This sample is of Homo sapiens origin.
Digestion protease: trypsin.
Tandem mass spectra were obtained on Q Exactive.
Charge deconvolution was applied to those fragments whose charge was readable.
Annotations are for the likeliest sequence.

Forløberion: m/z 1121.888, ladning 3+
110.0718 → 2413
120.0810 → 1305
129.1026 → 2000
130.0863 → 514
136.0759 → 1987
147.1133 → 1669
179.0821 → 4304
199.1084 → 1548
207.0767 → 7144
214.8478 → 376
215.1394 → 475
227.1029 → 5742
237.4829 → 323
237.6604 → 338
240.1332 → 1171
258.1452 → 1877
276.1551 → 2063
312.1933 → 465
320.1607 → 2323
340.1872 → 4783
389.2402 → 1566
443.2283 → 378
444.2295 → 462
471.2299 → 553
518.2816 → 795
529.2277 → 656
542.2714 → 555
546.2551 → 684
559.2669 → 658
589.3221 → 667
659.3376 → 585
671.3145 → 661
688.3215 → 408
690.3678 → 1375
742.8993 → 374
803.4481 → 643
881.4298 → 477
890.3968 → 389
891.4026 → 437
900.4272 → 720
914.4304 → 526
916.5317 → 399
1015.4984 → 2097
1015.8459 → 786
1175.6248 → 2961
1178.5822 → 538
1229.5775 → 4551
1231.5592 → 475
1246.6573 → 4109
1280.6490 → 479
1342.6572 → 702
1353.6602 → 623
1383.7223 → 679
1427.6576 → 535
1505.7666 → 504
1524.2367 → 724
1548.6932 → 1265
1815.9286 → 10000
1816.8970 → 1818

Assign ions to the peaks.
mz,ion
110.0718,imm. H
120.0810,imm. F
129.1026,y1-H2O
130.0863,y1-NH3
136.0759,imm. Y
147.1133,y1
179.0821,a1
199.1084,internal PE-CO
207.0767,b1
215.1394,internal LT
227.1029,internal PE
258.1452,y2-H2O
276.1551,y2
320.1607,b2
340.1872,internal LPE
389.2402,y3
444.2295,internal AMQL
471.2299,internal PELM
518.2816,y4
546.2551,b4
589.3221,y5
659.3376,b5
690.3678,y6
742.8993,y13(2+)
803.4481,y7
916.5317,y8
1015.4984,y27(3+)
1175.6248,y10
1178.5822,y21-H2O(2+)
1246.6573,y11
1383.7223,y12
1815.9286,y16

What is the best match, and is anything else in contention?
[Carbamyl]-YLPELMAEKDSLDPSFTHAMQLLTAEIEK
Reliability: 0.85